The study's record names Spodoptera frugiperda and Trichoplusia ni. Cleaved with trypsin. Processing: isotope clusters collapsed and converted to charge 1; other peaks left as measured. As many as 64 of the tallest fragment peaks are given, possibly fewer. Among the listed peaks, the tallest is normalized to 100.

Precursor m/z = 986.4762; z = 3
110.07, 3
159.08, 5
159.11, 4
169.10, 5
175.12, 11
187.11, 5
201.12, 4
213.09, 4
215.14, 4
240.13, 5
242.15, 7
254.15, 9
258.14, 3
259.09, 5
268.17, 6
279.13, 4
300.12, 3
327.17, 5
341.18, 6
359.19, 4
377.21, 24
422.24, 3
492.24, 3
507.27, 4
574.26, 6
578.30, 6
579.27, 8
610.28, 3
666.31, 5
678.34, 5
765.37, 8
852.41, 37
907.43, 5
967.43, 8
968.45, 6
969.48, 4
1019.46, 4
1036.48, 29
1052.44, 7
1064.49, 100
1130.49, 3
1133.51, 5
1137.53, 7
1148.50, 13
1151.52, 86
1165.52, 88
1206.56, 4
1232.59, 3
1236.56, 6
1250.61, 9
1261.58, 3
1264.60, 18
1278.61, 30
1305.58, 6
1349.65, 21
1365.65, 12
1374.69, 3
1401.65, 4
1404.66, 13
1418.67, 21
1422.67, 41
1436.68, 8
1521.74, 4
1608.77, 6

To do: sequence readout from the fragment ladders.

Charge 3+ and m/z 986.4762 put the neutral mass of the precursor at 2956.407 Da.

y ladder (C-terminus first), start = water + proton (19.018):
y1 175.12: +156.10 = R
y3 377.21: +202.09 = a gap that fits A + M, or T + T (order open)
y4 492.24: +115.03 = D
y5 579.27: +87.03 = S
y6 678.34: +99.07 = V
y7 765.37: +87.03 = S
y8 852.41: +87.04 = S
y9 967.43: +115.02 = D
y10 1064.49: +97.06 = P
y11 1151.52: +87.03 = S
y12 1264.60: +113.08 = L/I
y13 1365.65: +101.05 = T
y14 1422.67: +57.02 = G
y15 1521.74: +99.07 = V
y16 1608.77: +87.03 = S
MH+ exceeds the last y ion by 1348.64, corresponding to residues left unassigned

b ions, from the N-terminus, starting at a proton (1.007):
b2 242.15: +241.14 = a gap that fits L/I + Q (order open)
b4 507.27: +265.12 = a gap that fits H + Q (order open)
b5 578.30: +71.03 = A
b 907.43: +329.13 = residues left unassigned
b 1036.48: +129.05 = E
b 1165.52: +129.04 = E
b 1278.61: +113.09 = L/I
b 1349.65: +71.04 = A
b 1436.68: +87.03 = S

Result: <gap 241.14><gap 265.12>A<gap 329.13>EELASVGTLSPDSSVSD<gap 202.09>R, incomplete where a mass is shown. I and L are not distinguished.

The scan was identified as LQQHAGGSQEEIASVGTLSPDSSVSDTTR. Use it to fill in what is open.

- LQ: calculated 241.143, observed 241.14
- QH: calculated 265.117, observed 265.12
- GGSQ: calculated 329.134, observed 329.13
- TT: calculated 202.095, observed 202.09
Its calculated mass is 2956.401 Da, and the precursor gives 2956.407.

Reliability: near certain, 99%
Peaks accounted for: 175.12 is y1; 377.21 is y3; 492.24 is y4; 579.27 is y5; 678.34 is y6; 765.37 is y7; 852.41 is y8; 967.43 is y9; 1064.49 is y10; 1151.52 is y11; 1264.60 is y12; 1365.65 is y13; 1422.67 is y14; 1521.74 is y15; 1608.77 is y16; 242.15 is b2; 507.27 is b4; 578.30 is b5; 907.43 is b9; 1036.48 is b10; 1165.52 is b11; 1278.61 is b12; 1349.65 is b13; 1436.68 is b14; 1133.51 is y11-H2O; 1404.66 is y14-H2O; 1019.46 is b10-NH3; 1148.50 is b11-NH3; 574.26 is b11-H2O++; 1261.58 is b12-NH3; 1418.67 is b14-H2O; 1137.53 is a11; 1250.61 is a12; 159.08 is internal AS; 159.11 is internal SV-CO; 169.10 is internal SV-H2O; 187.11 is internal SV; 201.12 is internal LS; 213.09 is internal PD; 215.14 is internal TL; 240.13 is internal ASV-H2O; 258.14 is internal ASV; 259.09 is internal EE; 300.12 is internal SPD; 359.19 is internal GTLS; 110.07 is imm. H